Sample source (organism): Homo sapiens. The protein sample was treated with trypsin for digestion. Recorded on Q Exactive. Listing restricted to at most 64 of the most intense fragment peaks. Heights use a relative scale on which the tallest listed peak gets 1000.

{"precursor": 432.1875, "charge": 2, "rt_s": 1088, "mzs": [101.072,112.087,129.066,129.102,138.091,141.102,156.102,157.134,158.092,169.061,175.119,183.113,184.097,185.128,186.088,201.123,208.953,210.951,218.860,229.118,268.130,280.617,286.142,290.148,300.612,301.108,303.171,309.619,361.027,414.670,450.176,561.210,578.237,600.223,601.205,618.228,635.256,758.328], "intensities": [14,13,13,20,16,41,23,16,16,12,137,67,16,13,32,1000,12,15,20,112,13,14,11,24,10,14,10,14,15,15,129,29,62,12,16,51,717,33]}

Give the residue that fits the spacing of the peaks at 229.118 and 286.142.
The separation is 57.024, consistent with glycine (G) at residue mass 57.021.

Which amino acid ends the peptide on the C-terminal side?
That is arginine (R).

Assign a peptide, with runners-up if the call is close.
DLGQC(+57.02)DR (prob. 0.99)

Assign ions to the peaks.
{"imm Q": 101.072, "imm R-NH3": 112.087, "y1-NH3": 158.092, "y1": 175.119, "int GQ": 186.088, "a2": 201.123, "b2": 229.118, "b3-H2O": 268.130, "y4-H2O++": 280.617, "b3": 286.142, "y2": 290.148, "y5-NH3++": 309.619, "y3": 450.176, "y4-NH3": 561.210, "y4": 578.237, "y5-NH3": 618.228, "y5": 635.256}

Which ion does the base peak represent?
Ion: a2. m/z: 201.123. Corresponds to the first 2 residues (DL), charge 1+, minus CO.

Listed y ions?
y1, y2, y3, y4 and y5.